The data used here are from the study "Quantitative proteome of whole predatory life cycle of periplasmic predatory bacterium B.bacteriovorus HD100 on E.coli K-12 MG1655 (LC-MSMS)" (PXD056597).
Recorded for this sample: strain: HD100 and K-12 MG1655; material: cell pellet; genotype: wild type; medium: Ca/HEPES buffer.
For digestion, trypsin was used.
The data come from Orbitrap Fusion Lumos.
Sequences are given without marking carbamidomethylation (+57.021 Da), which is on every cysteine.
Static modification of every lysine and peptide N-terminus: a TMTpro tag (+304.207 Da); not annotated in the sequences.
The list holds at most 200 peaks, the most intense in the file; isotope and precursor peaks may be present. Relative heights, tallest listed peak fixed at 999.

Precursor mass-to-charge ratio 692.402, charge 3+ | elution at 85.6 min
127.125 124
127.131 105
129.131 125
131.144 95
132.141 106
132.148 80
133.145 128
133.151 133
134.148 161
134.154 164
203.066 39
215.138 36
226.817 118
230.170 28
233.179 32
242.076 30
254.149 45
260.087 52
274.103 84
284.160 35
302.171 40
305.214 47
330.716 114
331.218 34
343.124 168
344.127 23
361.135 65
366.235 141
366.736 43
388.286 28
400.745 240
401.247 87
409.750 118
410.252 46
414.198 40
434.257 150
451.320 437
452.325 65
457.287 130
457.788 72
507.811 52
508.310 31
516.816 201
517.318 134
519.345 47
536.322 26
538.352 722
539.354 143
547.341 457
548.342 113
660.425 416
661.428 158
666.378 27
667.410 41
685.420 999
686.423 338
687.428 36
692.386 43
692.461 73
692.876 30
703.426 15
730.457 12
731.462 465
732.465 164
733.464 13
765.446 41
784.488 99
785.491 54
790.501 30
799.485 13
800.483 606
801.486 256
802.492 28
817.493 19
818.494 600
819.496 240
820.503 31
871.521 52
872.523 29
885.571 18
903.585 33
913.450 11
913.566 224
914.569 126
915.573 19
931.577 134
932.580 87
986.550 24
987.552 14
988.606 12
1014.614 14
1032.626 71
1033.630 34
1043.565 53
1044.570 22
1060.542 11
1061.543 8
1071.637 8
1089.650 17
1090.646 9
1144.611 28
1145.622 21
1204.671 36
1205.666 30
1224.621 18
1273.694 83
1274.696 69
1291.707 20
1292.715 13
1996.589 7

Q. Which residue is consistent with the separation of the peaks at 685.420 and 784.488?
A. Taking the difference yields 99.068, in agreement with valine (V), residue mass 99.068.

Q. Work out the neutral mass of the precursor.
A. Evaluating 3 × (m/z − 1.00728) gives 2074.184 Da.

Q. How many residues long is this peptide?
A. A total of 14 residues.

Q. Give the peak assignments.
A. y1 +K = 451.320, y2 +S = 538.352, y3 +F = 685.420, y4 +V = 784.488, y5 +S = 871.521, y6 +D = 986.550, y7 +G = 1043.565, y8 +T = 1144.611, b1 +E = 434.257, b2 +I = 547.341, b3 +I = 660.425, b4 +A = 731.462, b5 +S = 818.494, b6 +I = 931.577, b7 +T = 1032.626, b8 +G = 1089.650, b9 +D = 1204.671, b10 +S = 1291.707, y3-H2O = 667.410, b5-H2O = 800.483, b6-H2O = 913.566, b7-H2O = 1014.614, b8-H2O = 1071.637, b10-H2O = 1273.694, a2 = 519.345, a5 = 790.501, a6 = 903.585, int(DS) = 203.066, int(IT) = 215.138, int(GDS-H2O) = 242.076, int(GDS) = 260.087, int(TGD) = 274.103, int(SIT-H2O) = 284.160, int(SIT) = 302.171, int(TGDS) = 361.135, tag ion = 305.214, reporter ion = 127.125, reporter ion = 127.131, reporter ion = 129.131, reporter ion = 131.144, reporter ion = 132.141, reporter ion = 132.148, reporter ion = 133.145, reporter ion = 133.151, reporter ion = 134.148, reporter ion = 134.154, y1+i = 452.325, y2+i = 539.354, b2+i = 548.342, b3+i = 661.428, y3+i = 686.423, y3+2i = 687.428, b4+i = 732.465, b4+2i = 733.464, y4+i = 785.491, b5-H2O+i = 801.486, b5-H2O+2i = 802.492, b5+i = 819.496, b5+2i = 820.503, y5+i = 872.523, b6-H2O+i = 914.569, b6-H2O+2i = 915.573, b6+i = 932.580, y6+i = 987.552, b7+i = 1033.630, y7+i = 1044.570, b8+i = 1090.646, y8+i = 1145.622, b9+i = 1205.666, b10-H2O+i = 1274.696, b10+i = 1292.715

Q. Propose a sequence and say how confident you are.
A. EIIASITGDSVFSK - confident, 99%

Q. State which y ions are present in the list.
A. y1, y2, y3, y4, y5, y6, y7 and y8.

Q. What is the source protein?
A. Peptide chain release factor 1 (prfA, Q6MRK9), residues 160 to 173.

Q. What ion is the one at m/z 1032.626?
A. At m/z 1032.626 the ion is b7, which denotes the first 7 residues (EIIASIT), charge 1+.